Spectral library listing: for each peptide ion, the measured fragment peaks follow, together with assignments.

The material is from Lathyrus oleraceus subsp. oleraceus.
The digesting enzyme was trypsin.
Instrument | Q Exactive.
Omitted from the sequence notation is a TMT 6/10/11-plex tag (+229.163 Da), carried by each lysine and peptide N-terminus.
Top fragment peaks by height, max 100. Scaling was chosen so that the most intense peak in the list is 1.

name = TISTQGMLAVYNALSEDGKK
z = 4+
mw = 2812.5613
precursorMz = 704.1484
m/e       Relative  annotation
-----------------------------
817.461   1.00      b(6)
253.248   0.83
255.254   0.70
230.170   0.60      cleaved tag
376.275   0.52      y(1)
257.261   0.51
136.076   0.45      Imm-Y
948.501   0.40      b(7)
259.267   0.39
790.556   0.34      y(3)
560.396   0.30
489.360   0.28
1121.657  0.27      y(6)
808.422   0.20
723.460   0.19
1419.822  0.19      y(9)
1407.839  0.18
1582.887  0.18      y(10)
709.353   0.18
744.424   0.17
1234.740  0.17      y(7)
235.118   0.15
1305.777  0.15      y(8)
520.330   0.14
110.071   0.14
207.122   0.14
120.081   0.14
444.302   0.12      b(2)
562.285   0.11
645.357   0.11
415.250   0.10
433.298   0.10
278.113   0.10
1061.592  0.10      b(8)
760.439   0.09      b(5)
531.334   0.09      b(3)
905.583   0.09      y(4)
920.505   0.08      a(7)
1319.635  0.08
1681.951  0.08      y(11)
331.217   0.07      b(1)
591.338   0.07
344.212   0.07
636.436   0.06
633.416   0.06
1042.532  0.06
371.166   0.06
1132.619  0.06      b(9)
1205.596  0.05
1253.723  0.05
247.197   0.05
632.381   0.05      b(4)
313.243   0.05
173.149   0.05
249.159   0.05
518.316   0.04
349.149   0.04      internal-YNA
447.314   0.04
810.412   0.04
351.312   0.04
635.438   0.04
248.181   0.04
298.684   0.04
1382.853  0.04
726.863   0.04
773.888   0.04
739.354   0.03
175.119   0.03
614.372   0.03      b(4)-H2O
1566.881  0.03
343.254   0.03
498.286   0.03
380.723   0.03
836.542   0.03
371.298   0.03
517.817   0.03      y(5)++
637.390   0.03
185.128   0.03
375.311   0.03
780.425   0.03
967.540   0.03
329.238   0.03
877.499   0.03
474.754   0.03
185.165   0.03
490.322   0.03
2646.962  0.03
201.124   0.03
301.243   0.03
205.102   0.03
316.218   0.03
1428.766  0.03
400.230   0.03
315.177   0.03
489.771   0.03
277.154   0.03
681.358   0.02
2212.549  0.02
978.530   0.02
202.082   0.02
Confidence: 0.99

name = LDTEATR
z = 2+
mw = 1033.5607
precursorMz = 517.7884
m/e       Relative  annotation
-----------------------------
253.242   1.00
251.248   0.87
255.249   0.86
253.255   0.85
230.170   0.75      cleaved tag
1034.570  0.59      p
1033.630  0.51
255.261   0.48
688.372   0.47      b(4)
577.294   0.44      y(5)
458.281   0.43      b(2)
257.255   0.41
175.119   0.38      y(1)
257.268   0.38
880.445   0.27
359.213   0.26
261.269   0.26
878.517   0.26
347.204   0.19      y(3)
559.328   0.18      b(3)
660.377   0.17      a(4)
879.453   0.16
759.409   0.16      b(5)
376.275   0.15
158.092   0.14      y(1)-NH3
692.321   0.11      y(6)
877.431   0.11
675.423   0.11
331.218   0.11
876.515   0.11
259.140   0.10      y(2)-NH3
529.319   0.10
576.356   0.10
186.153   0.10
658.361   0.09
731.413   0.08      a(5)
862.431   0.08
315.259   0.08      a(1)
505.318   0.08
343.254   0.08      b(1)
990.537   0.07
116.071   0.07
880.533   0.07
173.150   0.06
805.407   0.06
533.269   0.05
112.087   0.05      Imm-R-NH3
804.469   0.05
231.098   0.05
430.286   0.05      a(2)
531.334   0.05      a(3)
328.114   0.05      internal-DTE-H2O
705.403   0.04
541.318   0.04      b(3)-H2O
330.179   0.04      y(3)-NH3
188.160   0.04
515.303   0.04
676.373   0.04
173.092   0.04
136.076   0.04
115.087   0.03
876.442   0.03
670.363   0.03      b(4)-H2O
199.072   0.03
217.082   0.03
144.077   0.03
346.124   0.03      internal-DTE
675.300   0.03      y(6)-NH3
329.239   0.03
875.506   0.03
508.784   0.03      p-H2O++
559.284   0.03      y(5)-H2O
302.135   0.03      internal-TEA
276.168   0.03      y(2)
630.367   0.02
301.244   0.02
386.296   0.02
607.318   0.02
351.312   0.02
476.248   0.02      y(4)
646.326   0.02
501.324   0.02
644.347   0.02
417.161   0.02      internal-DTEA
560.271   0.02      y(5)-NH3
713.405   0.02
216.135   0.02
634.362   0.02
160.144   0.02
313.209   0.02
616.352   0.02
134.076   0.02
269.125   0.02
741.402   0.02      b(5)-H2O
113.071   0.02
189.087   0.02
429.221   0.02
443.307   0.02
836.430   0.02
110.072   0.01
Confidence: 0.99

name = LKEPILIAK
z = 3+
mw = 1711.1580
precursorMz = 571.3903
m/e       Relative  annotation
-----------------------------
253.248   1.00
255.254   0.84
230.170   0.65      cleaved tag
257.261   0.58
259.267   0.51
290.146   0.34
1011.691  0.33      a(5)
175.119   0.27
1039.692  0.27      b(5)
926.603   0.22      b(4)
829.554   0.22      b(3)
447.313   0.19      y(2)
301.207   0.19
801.561   0.16      a(3)
414.291   0.15
1152.765  0.13      b(6)
560.397   0.12      y(3)
273.212   0.11
673.481   0.11      y(4)
1712.158  0.11      p
527.375   0.11
628.423   0.10
376.275   0.10      y(1)
1557.046  0.08
700.510   0.07      b(2)
883.621   0.07      y(6)
386.296   0.07
315.259   0.06      a(1)
727.491   0.06
672.517   0.06      a(2)
343.254   0.06      b(1)
502.226   0.05
188.160   0.05
173.150   0.04
186.153   0.04
315.176   0.04
610.412   0.04
1265.870  0.04      b(7)
675.437   0.04
1555.019  0.04
248.181   0.04
313.243   0.04
1124.775  0.04      a(6)
882.618   0.04
273.119   0.04
1401.927  0.03
183.149   0.03
1538.901  0.03
386.260   0.03
1091.781  0.03
351.311   0.03
1554.904  0.03
457.326   0.03
500.210   0.03
211.144   0.03
247.197   0.03
674.435   0.03
856.579   0.02
1369.911  0.02      y(8)
485.198   0.02
112.087   0.02
116.071   0.02
647.439   0.02
584.395   0.02
309.242   0.02
1423.891  0.02
471.349   0.02
699.494   0.02
199.181   0.02
448.245   0.02
324.227   0.02      internal-PIL
709.480   0.02
519.850   0.02
585.380   0.02
484.215   0.02
840.573   0.02
545.398   0.02
583.385   0.02
317.169   0.02
482.199   0.02
443.306   0.02
175.156   0.02
228.155   0.02
156.123   0.02
487.309   0.02
997.655   0.02
110.072   0.02
672.429   0.02
213.087   0.02
159.127   0.02
771.479   0.01
725.476   0.01
885.569   0.01
160.092   0.01
626.405   0.01
646.441   0.01
604.844   0.01
499.380   0.01
516.204   0.01
1380.756  0.01
Confidence: 0.90

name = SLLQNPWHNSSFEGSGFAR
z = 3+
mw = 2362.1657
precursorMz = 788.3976
m/e       Relative  annotation
-----------------------------
785.472   1.00      b(5)
671.428   0.73      b(4)
110.072   0.66      Imm-H
543.370   0.59      b(3)
253.247   0.58
430.286   0.55      b(2)
230.170   0.47      cleaved tag
1158.519  0.44      y(11)
255.252   0.41
259.269   0.29
594.300   0.25      y(6)
1295.578  0.22      y(12)
317.201   0.20      b(1)
1044.478  0.19      y(10)
175.119   0.19      y(1)
120.081   0.16      Imm-F
757.475   0.14      a(5)
402.292   0.13      a(2)
1141.493  0.11      y(11)-NH3
957.446   0.11      y(9)
740.452   0.10
252.109   0.10      internal-HN
256.144   0.10      internal-PW-CO
1040.604  0.09
643.433   0.09      a(4)
870.411   0.08      y(8)
226.082   0.07
1694.659  0.07
2067.361  0.07
248.181   0.07
229.130   0.07      y(2)-NH3
560.398   0.07
450.246   0.06      y(4)
315.177   0.06
723.339   0.06      y(7)
186.153   0.06
289.207   0.06      a(1)
207.088   0.05
1140.500  0.05      y(11)-H2O
272.189   0.05
159.092   0.05      Imm-W
376.276   0.05
1515.758  0.05
1176.837  0.05
235.082   0.05
768.441   0.05      b(5)-NH3
1069.602  0.05
461.765   0.04
699.626   0.04
136.076   0.04
315.259   0.04
564.327   0.04
114.066   0.04
291.121   0.04
173.149   0.04
586.399   0.04
112.087   0.04      Imm-R-NH3
512.225   0.03
460.180   0.03
423.654   0.03
512.296   0.03
288.311   0.03
125.071   0.03
342.100   0.03
284.140   0.03      internal-PW
187.108   0.03
316.199   0.03
301.208   0.02
236.613   0.02
324.144   0.02      internal-WH
258.576   0.02
280.162   0.02
298.408   0.02
312.219   0.02
253.053   0.02
288.677   0.02
220.861   0.02
157.061   0.02
393.741   0.02
196.041   0.02
188.158   0.02
209.962   0.02
167.403   0.02
145.654   0.02
115.087   0.02
145.272   0.02
117.465   0.01
119.231   0.01
121.519   0.01
114.931   0.01
115.406   0.01
Confidence: 0.99